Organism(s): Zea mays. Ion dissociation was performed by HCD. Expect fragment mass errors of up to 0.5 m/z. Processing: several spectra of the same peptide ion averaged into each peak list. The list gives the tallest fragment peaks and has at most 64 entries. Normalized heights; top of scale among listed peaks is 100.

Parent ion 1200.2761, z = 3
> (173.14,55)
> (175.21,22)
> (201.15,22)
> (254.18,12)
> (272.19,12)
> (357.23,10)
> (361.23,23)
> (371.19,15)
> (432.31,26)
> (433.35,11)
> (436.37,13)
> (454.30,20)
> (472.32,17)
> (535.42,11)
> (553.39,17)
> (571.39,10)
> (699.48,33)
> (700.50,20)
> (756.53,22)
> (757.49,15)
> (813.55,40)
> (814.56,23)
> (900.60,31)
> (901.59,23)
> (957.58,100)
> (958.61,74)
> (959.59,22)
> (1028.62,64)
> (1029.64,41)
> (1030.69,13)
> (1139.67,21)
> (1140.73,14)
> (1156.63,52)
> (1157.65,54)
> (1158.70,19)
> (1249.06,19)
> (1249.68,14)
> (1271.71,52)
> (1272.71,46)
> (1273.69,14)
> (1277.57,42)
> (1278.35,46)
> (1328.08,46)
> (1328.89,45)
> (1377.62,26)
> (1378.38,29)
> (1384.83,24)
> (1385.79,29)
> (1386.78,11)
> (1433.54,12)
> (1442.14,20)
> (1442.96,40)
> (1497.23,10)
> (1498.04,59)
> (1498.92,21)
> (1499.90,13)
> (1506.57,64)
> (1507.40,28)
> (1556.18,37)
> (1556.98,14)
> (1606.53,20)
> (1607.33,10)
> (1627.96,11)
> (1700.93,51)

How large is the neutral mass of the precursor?
3597.806 Da = 3 × (m/z − 1.00728).

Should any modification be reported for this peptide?
No reportable modification.

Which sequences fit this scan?
TVSTTVQEVTGPRPLQDYELLDQAGSGGPGLAWR
Confidence in the match: 99%

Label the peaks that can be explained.
y10: 957.58
y10 isotope: 958.61
y11: 1028.62
y15: 1498.04
a2: 173.14
y12: 1156.63
y13: 1271.71
y25++: 1328.08
y13 isotope: 1272.71
y24++: 1277.57
y11 isotope: 1029.64
y8: 813.55
y6: 699.48
y9: 900.60
y3: 432.31
y26++: 1377.62
y14: 1384.83
y8 isotope: 814.56
y2: 361.23
y9 isotope: 901.59
y7: 756.53
b2: 201.15
y1: 175.21
y15 isotope: 1498.92
y12-NH3: 1139.67
y27++ or b28-H2O++: 1442.14
y23++: 1249.06
b5-H2O: 472.32
b4-H2O: 371.19
y12-NH3 isotope: 1140.73
y3 isotope: 433.35
b6-H2O: 571.39